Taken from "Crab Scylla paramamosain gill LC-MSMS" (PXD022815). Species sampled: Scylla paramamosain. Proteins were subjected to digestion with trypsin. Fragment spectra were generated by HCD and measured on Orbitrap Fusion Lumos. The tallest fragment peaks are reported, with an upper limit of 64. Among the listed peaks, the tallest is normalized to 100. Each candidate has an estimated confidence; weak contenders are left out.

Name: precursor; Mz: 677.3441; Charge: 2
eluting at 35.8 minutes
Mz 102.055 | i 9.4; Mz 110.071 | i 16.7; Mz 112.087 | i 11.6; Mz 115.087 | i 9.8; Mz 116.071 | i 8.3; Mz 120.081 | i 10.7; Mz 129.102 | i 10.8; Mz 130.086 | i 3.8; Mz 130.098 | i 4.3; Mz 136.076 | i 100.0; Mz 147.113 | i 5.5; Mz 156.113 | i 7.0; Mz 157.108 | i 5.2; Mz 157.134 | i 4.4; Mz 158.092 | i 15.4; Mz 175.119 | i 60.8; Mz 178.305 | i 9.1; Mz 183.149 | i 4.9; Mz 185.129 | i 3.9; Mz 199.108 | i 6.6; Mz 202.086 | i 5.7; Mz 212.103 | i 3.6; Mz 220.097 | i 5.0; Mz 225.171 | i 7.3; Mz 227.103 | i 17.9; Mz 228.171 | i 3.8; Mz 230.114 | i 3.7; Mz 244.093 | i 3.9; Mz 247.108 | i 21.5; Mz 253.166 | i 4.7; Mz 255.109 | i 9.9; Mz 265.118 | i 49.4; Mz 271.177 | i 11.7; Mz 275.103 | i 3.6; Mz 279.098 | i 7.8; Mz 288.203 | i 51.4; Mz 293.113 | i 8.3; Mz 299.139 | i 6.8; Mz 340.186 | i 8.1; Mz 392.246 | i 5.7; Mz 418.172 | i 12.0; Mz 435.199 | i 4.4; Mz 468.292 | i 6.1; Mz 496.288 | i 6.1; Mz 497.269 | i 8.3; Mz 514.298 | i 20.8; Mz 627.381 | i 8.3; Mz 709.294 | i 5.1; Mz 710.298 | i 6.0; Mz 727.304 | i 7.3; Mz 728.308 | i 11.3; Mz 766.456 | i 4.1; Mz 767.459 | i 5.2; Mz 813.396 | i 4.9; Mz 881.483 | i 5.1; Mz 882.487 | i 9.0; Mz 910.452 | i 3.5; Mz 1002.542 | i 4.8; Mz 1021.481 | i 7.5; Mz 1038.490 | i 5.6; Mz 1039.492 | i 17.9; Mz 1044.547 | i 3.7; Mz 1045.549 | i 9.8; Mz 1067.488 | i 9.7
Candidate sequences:
1) EYYDRLPELR (prob. 0.70)
2) EYYDRIPELR (prob. 0.30)
Annotation, taking the likeliest candidate: a1 = 102.055, Imm-R-NH3 = 112.087, Imm-Y = 136.076, y1-H2O = 157.108, y1-NH3 = 158.092, y1 = 175.119, internal PE-CO = 199.108, internal PE = 227.103, a2 = 265.118, y2-NH3 = 271.177, b2-H2O = 275.103, internal YD = 279.098, y2 = 288.203, b2 = 293.113, internal LPE = 340.186, y6 2+ = 392.246, internal YDR = 435.199, y4-H2O = 496.288, y4-NH3 = 497.269, y4 = 514.298, y5 = 627.381, b5-H2O = 709.294, b5 = 727.304, y6-NH3 = 766.456, y7-NH3 = 881.483, y8-NH3 = 1044.547